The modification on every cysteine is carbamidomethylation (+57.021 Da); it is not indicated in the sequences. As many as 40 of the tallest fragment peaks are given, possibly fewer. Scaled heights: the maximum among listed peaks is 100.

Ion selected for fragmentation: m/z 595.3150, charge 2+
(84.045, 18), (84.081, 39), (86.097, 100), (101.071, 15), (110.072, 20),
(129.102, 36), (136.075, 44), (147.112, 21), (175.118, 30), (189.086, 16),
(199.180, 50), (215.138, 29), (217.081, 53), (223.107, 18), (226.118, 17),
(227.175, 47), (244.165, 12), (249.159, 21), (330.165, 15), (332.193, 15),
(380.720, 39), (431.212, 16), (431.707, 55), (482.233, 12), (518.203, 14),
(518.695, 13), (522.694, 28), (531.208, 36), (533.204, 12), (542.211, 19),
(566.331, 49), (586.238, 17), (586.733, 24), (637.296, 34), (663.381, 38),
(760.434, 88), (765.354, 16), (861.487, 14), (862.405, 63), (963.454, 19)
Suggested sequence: LLTPQASCTAK - very strong, 99%
PTMs: only the fixed ones | Formula: C50H88N14O17S | Calculated mass: 1188.6173 Da | Error: -1.5 ppm | Explained intensity: 43% | Bond coverage: 5 of 10 | Termini: one end was not made by the enzyme
What each peak is: 84.045 [imm. Q-NH3], 84.081 [imm. K-NH3], 86.097 [imm. L/I], 101.071 [imm. Q], 129.102 [y1-H2O], 147.112 [y1], 199.180 [a2], 227.175 [b2], 431.707 [y8++], 482.233 [y9++], 637.296 [y6], 765.354 [y7], 862.405 [y8], 963.454 [y9]

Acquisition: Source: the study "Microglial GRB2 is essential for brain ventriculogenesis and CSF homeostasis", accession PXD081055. Origin (species): Mus musculus. Conditions of this sample: material: whole brain; genotype: microglia-specific Grb2 knockout (Cx3cr1-Cre Grb2 fl/fl); health: hydrocephalus. Digestion was done with trypsin. Spectra from Q Exactive Plus, fragmentation method HCD.